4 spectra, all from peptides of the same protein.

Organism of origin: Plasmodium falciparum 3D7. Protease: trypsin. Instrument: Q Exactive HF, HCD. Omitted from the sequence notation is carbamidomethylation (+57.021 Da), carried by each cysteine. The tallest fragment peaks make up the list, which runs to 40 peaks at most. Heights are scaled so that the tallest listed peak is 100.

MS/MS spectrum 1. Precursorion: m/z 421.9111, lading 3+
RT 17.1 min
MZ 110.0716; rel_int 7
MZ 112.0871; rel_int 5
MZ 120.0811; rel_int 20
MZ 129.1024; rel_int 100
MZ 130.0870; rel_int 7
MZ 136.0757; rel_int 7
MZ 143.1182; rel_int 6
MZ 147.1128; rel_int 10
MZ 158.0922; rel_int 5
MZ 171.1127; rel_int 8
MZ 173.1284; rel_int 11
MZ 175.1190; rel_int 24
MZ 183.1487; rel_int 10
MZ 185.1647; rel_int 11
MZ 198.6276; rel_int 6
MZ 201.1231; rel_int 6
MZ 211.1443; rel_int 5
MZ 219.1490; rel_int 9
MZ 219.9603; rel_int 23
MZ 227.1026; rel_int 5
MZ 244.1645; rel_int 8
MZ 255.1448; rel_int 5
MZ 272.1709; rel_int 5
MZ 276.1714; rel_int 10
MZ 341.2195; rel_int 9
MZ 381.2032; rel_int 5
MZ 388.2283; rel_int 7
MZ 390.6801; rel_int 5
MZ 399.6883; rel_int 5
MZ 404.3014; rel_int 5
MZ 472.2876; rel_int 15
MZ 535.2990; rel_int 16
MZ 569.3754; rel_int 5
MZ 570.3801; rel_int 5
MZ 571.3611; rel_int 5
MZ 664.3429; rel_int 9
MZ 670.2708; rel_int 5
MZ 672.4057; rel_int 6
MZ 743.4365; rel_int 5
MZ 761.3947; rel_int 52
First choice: KVFKPEFVNR - 0.99
Assignments:
ion	m/z
R-NH3 immonium	112.0871
F immonium	120.0811
y1-NH3	158.0922
y1	175.1190
b2-NH3	211.1443
y6 2+	381.2032
y3	388.2283
y4	535.2990
y5	664.3429
y6	761.3947

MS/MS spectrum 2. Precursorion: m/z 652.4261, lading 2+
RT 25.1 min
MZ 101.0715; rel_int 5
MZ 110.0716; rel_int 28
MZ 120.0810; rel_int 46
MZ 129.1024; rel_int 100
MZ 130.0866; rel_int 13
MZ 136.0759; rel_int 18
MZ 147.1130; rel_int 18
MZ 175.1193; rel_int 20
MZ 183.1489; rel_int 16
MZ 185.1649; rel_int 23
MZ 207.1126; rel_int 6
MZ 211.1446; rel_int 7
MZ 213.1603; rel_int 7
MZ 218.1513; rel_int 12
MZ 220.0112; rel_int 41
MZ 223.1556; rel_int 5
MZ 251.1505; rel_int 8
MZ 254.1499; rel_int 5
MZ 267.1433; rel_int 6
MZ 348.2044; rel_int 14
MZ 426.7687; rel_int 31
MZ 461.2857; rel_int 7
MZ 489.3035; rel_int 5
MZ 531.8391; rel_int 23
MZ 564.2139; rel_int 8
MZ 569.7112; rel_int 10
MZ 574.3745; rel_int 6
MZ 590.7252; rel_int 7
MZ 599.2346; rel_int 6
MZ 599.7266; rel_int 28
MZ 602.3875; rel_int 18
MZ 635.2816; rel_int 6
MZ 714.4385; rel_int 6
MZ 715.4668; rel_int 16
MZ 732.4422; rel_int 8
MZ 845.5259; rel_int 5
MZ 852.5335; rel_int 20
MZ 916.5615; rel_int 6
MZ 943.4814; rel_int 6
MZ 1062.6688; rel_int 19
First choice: LKPIHILSALAK - 0.99
Assignments:
ion	m/z
H immonium	110.0716
y1-H2O	129.1024
y1-NH3	130.0866
y1	147.1130
y2	218.1513
int(PIH)	348.2044
y8 2+	426.7687
int(PIHI)	461.2857
y5	489.3035
y10 2+	531.8391
int(PIHIL)	574.3745
y6	602.3875
y7	715.4668
y8	852.5335
y10	1062.6688

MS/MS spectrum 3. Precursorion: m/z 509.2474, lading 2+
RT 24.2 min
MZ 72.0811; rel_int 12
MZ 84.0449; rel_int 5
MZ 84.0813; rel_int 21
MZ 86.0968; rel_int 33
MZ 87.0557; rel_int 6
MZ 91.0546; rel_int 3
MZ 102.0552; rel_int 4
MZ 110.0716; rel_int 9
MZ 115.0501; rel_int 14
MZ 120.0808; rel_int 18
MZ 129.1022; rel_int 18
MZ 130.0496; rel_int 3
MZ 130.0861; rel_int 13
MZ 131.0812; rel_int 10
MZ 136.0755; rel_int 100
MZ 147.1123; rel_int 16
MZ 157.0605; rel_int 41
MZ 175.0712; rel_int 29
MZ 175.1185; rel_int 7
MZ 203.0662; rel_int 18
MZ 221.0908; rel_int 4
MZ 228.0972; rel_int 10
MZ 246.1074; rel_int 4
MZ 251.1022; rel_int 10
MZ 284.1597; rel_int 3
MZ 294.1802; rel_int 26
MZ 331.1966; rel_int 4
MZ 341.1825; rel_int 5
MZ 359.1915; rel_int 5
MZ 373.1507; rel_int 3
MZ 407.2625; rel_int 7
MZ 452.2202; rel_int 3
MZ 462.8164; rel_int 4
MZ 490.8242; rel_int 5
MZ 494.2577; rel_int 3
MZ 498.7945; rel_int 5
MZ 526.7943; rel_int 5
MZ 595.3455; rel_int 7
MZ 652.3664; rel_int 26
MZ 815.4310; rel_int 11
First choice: SDYGSTLFK - 0.99
Assignments:
ion	m/z
K-NH3 immonium	84.0813
L/I immonium	86.0968
F immonium	120.0808
y1-H2O	129.1022
y1-NH3	130.0861
Y immonium	136.0755
y1	147.1123
a2	175.0712
b2	203.0662
int(YG)	221.0908
int(GST-H2O)	228.0972
int(GST)	246.1074
y2	294.1802
int(GSTL)	359.1915
y3	407.2625
y5	595.3455
y6	652.3664
y7	815.4310

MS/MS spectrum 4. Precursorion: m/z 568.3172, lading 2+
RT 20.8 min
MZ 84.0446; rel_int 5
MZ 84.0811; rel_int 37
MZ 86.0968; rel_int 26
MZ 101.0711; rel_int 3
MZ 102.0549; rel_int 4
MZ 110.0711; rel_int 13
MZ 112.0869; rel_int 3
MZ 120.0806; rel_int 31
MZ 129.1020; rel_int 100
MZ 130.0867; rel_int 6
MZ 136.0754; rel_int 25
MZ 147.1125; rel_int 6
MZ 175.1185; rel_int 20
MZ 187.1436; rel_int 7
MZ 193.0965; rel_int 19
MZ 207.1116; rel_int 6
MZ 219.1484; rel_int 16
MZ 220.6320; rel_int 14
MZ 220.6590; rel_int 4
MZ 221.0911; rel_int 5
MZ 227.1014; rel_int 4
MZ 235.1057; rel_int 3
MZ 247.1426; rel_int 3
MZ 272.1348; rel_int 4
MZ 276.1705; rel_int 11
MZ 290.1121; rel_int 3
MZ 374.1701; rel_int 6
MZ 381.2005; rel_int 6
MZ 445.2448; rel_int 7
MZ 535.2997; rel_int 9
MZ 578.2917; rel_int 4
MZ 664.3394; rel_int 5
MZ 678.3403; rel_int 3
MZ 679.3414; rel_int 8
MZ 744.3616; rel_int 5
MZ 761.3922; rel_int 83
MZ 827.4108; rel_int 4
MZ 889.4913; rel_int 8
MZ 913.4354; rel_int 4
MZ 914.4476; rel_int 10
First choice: VFKPEFVNR - 0.99
Assignments:
ion	m/z
E-H2O immonium	84.0446
K-NH3 immonium	84.0811
E immonium	102.0549
R-NH3 immonium	112.0869
F immonium	120.0806
y1	175.1185
a2	219.1484
b2	247.1426
y2-NH3	272.1348
int(PEF)	374.1701
y6 2+	381.2005
y7 2+	445.2448
y4	535.2997
y5	664.3394
y6-NH3	744.3616
y6	761.3922
y7	889.4913

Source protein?
Heat shock protein 101 (PF3D7_1116800, Q8IIJ8).

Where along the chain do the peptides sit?
LKPIHILSALAK (60-71), SDYGSTLFK (72-80), KVFKPEFVNR (791-800), VFKPEFVNR (792-800).

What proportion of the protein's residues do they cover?
The coverage comes to 31 of 906 residues, or 3%.